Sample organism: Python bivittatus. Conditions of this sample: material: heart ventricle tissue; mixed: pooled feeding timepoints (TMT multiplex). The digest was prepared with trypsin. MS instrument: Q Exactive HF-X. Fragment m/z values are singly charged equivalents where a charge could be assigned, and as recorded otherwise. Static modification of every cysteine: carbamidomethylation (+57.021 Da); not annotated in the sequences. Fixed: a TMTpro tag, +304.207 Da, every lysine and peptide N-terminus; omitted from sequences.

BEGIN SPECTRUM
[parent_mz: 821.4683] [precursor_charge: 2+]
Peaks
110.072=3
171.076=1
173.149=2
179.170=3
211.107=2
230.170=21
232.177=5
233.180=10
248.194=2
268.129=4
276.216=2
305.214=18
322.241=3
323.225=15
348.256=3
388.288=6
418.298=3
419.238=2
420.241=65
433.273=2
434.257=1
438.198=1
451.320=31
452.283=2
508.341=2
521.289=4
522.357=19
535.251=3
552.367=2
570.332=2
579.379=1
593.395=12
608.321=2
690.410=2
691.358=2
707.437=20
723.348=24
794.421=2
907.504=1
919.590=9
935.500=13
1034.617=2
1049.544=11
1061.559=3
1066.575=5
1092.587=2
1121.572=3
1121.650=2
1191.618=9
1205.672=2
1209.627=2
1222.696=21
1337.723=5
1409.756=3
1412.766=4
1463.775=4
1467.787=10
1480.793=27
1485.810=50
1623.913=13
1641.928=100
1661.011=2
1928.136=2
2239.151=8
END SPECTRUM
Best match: N(deam)TSDVINAAK
Posterior probability: 0.99
Modifications: deamidation on N1; Chemical formula: C58[13C]14H122N14[15N]4O24; Calculated mass: 1640.9230 Da; Precursor error: -0.6 ppm; Matched intensity: 60%; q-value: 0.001; Organism: Python bivittatus; Measured neutral mass: 1640.922 Da
Identified fragments: 305.214: whole tag, 420.241: b1, 451.320: y1, 521.289: b2, 522.357: y2, 593.395: y3, 608.321: b3, 690.410: y4-NH3, 707.437: y4, 723.348: b4, 907.504: a6, 919.590: y6, 935.500: b6, 1034.617: y7, 1049.544: b7, 1121.650: y8, 1191.618: b9, 1205.672: y9-NH3, 1222.696: y9, 1641.928: precursor